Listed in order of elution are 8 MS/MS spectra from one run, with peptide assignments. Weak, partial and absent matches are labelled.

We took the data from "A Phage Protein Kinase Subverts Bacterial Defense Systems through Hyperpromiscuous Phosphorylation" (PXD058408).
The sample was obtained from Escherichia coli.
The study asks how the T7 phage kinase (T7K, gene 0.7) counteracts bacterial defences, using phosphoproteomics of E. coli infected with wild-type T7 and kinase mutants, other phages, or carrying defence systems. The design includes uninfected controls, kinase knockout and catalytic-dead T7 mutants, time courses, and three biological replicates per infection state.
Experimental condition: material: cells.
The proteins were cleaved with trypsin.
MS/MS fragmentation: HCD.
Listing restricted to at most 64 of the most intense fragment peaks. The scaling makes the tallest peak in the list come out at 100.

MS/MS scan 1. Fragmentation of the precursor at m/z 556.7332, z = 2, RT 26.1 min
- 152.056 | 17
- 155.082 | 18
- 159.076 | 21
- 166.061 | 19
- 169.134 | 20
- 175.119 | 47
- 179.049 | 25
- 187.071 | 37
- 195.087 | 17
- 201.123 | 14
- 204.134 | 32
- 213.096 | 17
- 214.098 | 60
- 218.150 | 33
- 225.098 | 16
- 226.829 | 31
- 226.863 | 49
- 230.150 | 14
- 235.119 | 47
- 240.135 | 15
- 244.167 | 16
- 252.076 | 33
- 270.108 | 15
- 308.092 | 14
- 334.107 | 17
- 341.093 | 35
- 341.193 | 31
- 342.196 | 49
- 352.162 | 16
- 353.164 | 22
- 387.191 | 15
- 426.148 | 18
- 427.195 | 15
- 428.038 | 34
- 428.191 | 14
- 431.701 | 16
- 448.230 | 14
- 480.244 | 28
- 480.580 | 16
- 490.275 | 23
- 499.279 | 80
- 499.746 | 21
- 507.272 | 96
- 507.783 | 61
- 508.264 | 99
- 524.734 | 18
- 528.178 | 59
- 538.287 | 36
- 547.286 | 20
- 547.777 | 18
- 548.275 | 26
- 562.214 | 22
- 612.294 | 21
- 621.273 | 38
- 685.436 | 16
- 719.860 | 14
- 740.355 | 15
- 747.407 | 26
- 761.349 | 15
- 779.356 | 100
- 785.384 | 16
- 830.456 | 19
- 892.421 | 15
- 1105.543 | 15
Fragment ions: 779.36 y(7) | 187.07 b(2) | 218.15 y(2) | 480.24 y(4) | 159.08 a(2) | 524.73 precursor-CH4SO++ | 334.11 b(3) | 270.11 b(3)-CH4SO | 761.35 y(7)-H2O | 201.12 y(2)-NH3
Peptide call: GEM(ox)PSDFDAK
Estimated confidence: fairly confident, 90%
Modified residues: oxidation on M3 | Elemental formula: C46H69N11O19S | Mass error: +2.4 ppm | Source protein: Transketolase 1 (tktA, P27302) | Organism: Escherichia coli | Observed mass: 1111.452 Da

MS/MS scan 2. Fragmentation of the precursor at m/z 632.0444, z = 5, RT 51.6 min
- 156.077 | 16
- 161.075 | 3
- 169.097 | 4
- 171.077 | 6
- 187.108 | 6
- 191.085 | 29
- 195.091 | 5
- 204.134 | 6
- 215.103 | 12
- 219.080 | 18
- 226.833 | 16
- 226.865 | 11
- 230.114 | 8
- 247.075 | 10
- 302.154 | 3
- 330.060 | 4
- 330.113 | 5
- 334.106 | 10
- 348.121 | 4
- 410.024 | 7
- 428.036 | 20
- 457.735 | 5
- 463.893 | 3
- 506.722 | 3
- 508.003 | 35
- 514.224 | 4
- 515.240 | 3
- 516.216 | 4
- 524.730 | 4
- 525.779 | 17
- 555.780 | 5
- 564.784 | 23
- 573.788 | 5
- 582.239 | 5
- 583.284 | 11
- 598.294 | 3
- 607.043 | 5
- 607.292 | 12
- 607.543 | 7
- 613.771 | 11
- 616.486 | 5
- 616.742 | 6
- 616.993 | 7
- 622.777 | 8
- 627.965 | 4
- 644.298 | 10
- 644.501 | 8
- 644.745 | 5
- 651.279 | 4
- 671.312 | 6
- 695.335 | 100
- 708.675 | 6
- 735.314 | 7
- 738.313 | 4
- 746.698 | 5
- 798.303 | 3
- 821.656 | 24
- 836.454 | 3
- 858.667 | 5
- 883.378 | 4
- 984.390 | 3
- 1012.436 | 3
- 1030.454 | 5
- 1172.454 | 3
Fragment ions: 191.09 a(2) | 821.66 y(23)+++ | 219.08 b(2) | 156.08 y(1) | 334.11 b(3) | 738.31 y(7) | 651.28 y(6) | 514.22 y(5) | 1172.45 y(11) | 984.39 y(9)
Peptide call: SMDMTQPEGEHSAHEGMEGMDMSHAESAH
Estimated confidence: fairly confident, 90%
Modified residues: none | Elemental formula: C123H186N38O50S5 | Mass error: +2.3 ppm | Source protein: Cytochrome bo(3) ubiquinol oxidase subunit 2 (cyoA, P0ABJ1) | Organism: Escherichia coli | Observed mass: 3155.186 Da

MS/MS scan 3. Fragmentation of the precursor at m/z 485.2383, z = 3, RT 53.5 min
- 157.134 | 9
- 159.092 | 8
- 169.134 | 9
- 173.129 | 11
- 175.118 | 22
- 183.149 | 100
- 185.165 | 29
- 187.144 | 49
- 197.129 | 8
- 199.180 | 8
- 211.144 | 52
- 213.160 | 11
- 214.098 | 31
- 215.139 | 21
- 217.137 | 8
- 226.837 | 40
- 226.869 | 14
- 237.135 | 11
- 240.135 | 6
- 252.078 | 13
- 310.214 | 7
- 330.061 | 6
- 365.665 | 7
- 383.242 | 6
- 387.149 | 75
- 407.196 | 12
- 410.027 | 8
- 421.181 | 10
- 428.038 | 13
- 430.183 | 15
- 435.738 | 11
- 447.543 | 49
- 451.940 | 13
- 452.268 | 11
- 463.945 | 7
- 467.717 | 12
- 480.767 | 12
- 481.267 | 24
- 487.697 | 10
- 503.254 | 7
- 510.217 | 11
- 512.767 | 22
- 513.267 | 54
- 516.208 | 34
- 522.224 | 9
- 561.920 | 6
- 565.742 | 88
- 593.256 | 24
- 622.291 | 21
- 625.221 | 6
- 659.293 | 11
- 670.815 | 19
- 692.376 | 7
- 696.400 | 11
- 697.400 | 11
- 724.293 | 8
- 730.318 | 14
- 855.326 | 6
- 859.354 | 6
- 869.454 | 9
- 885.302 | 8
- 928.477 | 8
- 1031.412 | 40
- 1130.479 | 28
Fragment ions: 183.15 a(2) | 565.74 y(10)++ | 211.14 b(2) | 447.54 y(12)+++ | 1031.41 y(9) | 516.21 y(9)++ | 1130.48 y(10) | 593.26 y(5) | 622.29 y(11)++ | 670.82 y(12)++ | 430.18 y(7)++ | 730.32 y(6) | 407.20 y(3) | 487.70 y(8)++ | 421.18 y(7)-H2O++ | 522.22 y(4) | 365.67 y(6)++ | 310.21 internal-PIV | 859.35 y(7)
Peptide call: IPIVGDEHADMEK
Estimated confidence: confident, 99%
Modified residues: none | Elemental formula: C62H100N16O22S | Mass error: +0.8 ppm | Source protein: Valine--tRNA ligase (valS, Q8XCB3) | Organism: Escherichia coli | Observed mass: 1452.693 Da

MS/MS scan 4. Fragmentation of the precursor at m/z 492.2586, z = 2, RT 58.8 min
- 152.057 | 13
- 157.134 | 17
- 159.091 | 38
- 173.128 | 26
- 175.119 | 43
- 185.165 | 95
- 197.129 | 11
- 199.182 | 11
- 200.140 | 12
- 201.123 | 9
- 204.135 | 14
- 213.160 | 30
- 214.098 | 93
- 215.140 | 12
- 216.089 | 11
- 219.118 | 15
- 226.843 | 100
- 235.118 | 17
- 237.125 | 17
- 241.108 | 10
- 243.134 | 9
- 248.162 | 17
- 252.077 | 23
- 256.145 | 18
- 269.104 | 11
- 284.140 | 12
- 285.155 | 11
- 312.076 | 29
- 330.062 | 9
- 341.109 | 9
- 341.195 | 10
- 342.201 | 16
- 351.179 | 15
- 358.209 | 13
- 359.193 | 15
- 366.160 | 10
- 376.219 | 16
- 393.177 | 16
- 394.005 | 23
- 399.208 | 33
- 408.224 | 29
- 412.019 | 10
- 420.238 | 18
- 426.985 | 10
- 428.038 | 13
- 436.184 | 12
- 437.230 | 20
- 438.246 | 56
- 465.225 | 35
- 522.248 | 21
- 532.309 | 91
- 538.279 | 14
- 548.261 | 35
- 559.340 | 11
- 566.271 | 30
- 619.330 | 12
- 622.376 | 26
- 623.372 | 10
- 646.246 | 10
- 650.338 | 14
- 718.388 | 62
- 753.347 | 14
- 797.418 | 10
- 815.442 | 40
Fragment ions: 175.12 y(1) | 342.20 b(3) | 199.18 a(2)
Peptide call: LLDAMHQR
Estimated confidence: leaning, 75%
Observed mass: 982.503 Da

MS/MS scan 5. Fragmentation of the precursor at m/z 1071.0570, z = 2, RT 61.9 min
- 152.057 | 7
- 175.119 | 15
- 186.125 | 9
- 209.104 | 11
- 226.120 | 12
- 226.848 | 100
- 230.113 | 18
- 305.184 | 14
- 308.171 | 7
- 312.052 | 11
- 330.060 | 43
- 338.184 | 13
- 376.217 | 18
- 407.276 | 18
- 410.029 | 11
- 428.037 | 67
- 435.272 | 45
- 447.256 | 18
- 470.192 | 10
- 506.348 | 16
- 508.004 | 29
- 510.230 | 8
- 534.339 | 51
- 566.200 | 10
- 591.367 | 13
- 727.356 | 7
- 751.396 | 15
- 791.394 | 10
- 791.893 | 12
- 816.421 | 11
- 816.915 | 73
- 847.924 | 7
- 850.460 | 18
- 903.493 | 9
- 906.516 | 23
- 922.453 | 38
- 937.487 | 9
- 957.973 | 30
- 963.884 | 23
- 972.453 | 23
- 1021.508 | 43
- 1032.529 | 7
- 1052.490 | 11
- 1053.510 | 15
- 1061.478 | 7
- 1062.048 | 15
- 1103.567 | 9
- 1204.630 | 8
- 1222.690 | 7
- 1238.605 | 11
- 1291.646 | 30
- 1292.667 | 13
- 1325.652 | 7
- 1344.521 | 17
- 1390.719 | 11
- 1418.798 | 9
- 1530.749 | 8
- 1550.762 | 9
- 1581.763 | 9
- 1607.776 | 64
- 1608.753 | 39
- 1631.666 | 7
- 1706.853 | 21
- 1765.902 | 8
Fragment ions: 1607.78 y(16) | 534.34 b(5) | 435.27 b(4) | 922.45 y(18)++ | 1291.65 y(13) | 957.97 y(19)++ | 1706.85 y(17) | 230.11 internal-AAS | 376.22 y(4) | 447.26 y(5) | 850.46 b(8) | 407.28 a(4) | 506.35 a(5) | 751.40 b(7) | 1062.05 precursor-H2O++ | 305.18 y(3) | 591.37 b(6) | 791.89 b(15)++ iso1 | 1238.61 b(12) | 1390.72 y(14) | 209.10 internal-AH | 791.39 b(15)++ | 1550.76 y(15) | 1103.57 y(11) | 1581.76 b(15) | 903.49 y(9) | 937.49 b(9) | 1765.90 b(17) | 1204.63 y(12) | 308.17 internal-AHV | 847.92 b(16)++ | 1032.53 y(10) | 1325.65 b(13) | 727.36 b(14)++
Peptide call: LIAHVGC(cam)VSTAESQQLAASAK
Estimated confidence: confident, 99%
Modified residues: carbamidomethylation on C7 | Elemental formula: C90H153N27O31S | Mass error: +2.2 ppm | Source protein: N-acetylneuraminate lyase (nanA, P0A6L5) | Organism: Escherichia coli | Observed mass: 2140.099 Da

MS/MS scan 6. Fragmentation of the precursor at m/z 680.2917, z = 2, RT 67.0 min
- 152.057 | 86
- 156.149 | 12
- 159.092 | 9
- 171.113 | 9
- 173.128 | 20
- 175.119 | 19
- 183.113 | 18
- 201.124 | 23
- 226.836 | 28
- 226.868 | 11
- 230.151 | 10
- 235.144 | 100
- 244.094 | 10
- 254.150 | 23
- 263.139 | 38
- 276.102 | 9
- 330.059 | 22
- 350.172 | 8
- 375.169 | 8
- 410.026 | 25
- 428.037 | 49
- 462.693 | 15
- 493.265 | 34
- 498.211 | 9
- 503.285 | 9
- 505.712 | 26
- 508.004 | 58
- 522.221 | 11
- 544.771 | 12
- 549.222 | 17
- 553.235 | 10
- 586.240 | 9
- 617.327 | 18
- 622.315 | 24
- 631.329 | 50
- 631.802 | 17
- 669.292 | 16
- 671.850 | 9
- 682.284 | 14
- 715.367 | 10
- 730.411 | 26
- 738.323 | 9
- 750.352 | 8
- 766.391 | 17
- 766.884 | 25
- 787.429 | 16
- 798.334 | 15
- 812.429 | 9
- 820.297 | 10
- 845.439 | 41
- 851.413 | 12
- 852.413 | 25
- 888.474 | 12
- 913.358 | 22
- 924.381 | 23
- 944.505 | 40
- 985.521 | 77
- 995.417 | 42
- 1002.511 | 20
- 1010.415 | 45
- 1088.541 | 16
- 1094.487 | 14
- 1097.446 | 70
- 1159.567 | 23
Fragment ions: 235.14 a(2) | 1097.45 y(9) | 1010.42 y(8) | 263.14 b(2) | 505.71 y(8)++ | 913.36 y(7) | 549.22 y(9)++ | 669.29 y(5) | 798.33 y(6) | 522.22 y(4) | 350.17 b(3)
Peptide call: YVSPDEFDEMK
Estimated confidence: confident, 99%
Modified residues: none | Elemental formula: C60H86N12O22S | Mass error: -0.9 ppm | Source protein: Lipoyl synthase (lipA, P60718) | Organism: Escherichia coli | Observed mass: 1358.569 Da
Probable co-eluting peptide: SEQHAQGADAVVDLNNELK (3+), giving 503.29 y(4) | 553.24 b(5) | 617.33 y(5) | 730.41 y(6) | 845.44 y(7) | 924.38 b(9) | 944.51 y(8) | 995.42 b(10) | 1094.49 b(11)

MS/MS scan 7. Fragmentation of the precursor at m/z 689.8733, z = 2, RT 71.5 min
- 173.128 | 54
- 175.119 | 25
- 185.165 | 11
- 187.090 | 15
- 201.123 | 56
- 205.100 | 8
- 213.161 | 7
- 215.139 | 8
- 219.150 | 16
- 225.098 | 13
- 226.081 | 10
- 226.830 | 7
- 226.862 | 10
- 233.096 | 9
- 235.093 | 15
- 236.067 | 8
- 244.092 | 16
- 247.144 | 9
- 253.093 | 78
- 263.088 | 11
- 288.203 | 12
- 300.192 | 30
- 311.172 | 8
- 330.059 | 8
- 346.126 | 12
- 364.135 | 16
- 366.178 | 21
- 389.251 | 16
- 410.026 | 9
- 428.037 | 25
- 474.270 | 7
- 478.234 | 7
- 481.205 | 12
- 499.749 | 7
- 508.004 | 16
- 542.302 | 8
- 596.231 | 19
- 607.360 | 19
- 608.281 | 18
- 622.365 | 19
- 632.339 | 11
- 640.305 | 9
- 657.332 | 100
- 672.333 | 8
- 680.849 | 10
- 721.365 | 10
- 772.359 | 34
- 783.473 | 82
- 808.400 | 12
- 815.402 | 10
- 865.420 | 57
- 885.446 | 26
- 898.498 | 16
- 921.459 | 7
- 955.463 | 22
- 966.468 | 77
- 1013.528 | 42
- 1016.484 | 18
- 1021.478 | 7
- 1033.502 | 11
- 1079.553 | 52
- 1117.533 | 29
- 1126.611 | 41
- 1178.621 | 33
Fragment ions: 966.47 y(9) | 865.42 y(8) | 201.12 b(2) | 173.13 a(2) | 1079.55 y(10) | 1178.62 y(11) | 300.19 b(3) | 175.12 y(1) | 608.28 y(5) | 808.40 y(7) | 721.37 y(6)
Peptide call: TVVLTGSLSQMSR
Estimated confidence: confident, 99%
Modified residues: none | Elemental formula: C57H103N17O20S | Mass error: +2.5 ppm | Source protein: DNA ligase (ligA, Q8XBL5) | Organism: Escherichia coli | Observed mass: 1377.732 Da
Probable co-eluting peptide: MMTMLDPANAER (2+), giving 263.09 b(2) | 364.14 b(3) | 657.33 y(6) | 772.36 y(7) | 885.45 y(8) | 1016.48 y(9) | 1117.53 y(10)

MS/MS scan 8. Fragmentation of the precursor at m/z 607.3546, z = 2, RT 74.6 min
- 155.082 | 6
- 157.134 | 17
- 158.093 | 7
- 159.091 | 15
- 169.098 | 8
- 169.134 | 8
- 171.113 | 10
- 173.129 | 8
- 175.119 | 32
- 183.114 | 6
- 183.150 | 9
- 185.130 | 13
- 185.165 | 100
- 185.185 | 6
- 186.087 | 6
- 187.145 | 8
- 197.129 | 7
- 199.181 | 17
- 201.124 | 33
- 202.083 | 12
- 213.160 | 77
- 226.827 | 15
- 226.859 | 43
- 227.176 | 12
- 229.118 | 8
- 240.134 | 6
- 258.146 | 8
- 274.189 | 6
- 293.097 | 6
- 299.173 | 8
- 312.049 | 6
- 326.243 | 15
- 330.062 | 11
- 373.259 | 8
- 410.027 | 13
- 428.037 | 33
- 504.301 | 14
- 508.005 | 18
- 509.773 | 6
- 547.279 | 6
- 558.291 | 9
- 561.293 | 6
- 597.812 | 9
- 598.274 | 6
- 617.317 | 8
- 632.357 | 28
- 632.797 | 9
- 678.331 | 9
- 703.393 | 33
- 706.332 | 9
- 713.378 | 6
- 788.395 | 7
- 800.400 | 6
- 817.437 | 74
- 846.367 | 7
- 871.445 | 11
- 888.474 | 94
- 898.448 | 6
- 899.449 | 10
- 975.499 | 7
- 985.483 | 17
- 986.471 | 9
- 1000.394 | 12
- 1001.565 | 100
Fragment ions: 185.17 a(2) | 1001.57 y(9) | 888.47 y(8) | 213.16 b(2) | 817.44 y(7) | 703.39 y(6) | 175.12 y(1) | 632.36 y(5) | 157.13 internal-LA-CO | 326.24 b(3) | 504.30 y(4) | 185.13 internal-LA | 871.45 y(8)-NH3 | 373.26 y(3) | 299.17 internal-LAN | 158.09 y(1)-NH3 | 274.19 y(2) | 186.09 internal-AN | 800.40 y(7)-NH3
Peptide call: LVLANAQMVVR
Estimated confidence: fairly confident, 90%
Modified residues: none | Elemental formula: C53H96N16O14S | Mass error: -5.4 ppm | Source protein: Aerobic glycerol-3-phosphate dehydrogenase (glpD, P13035) | Organism: Escherichia coli | Observed mass: 1212.695 Da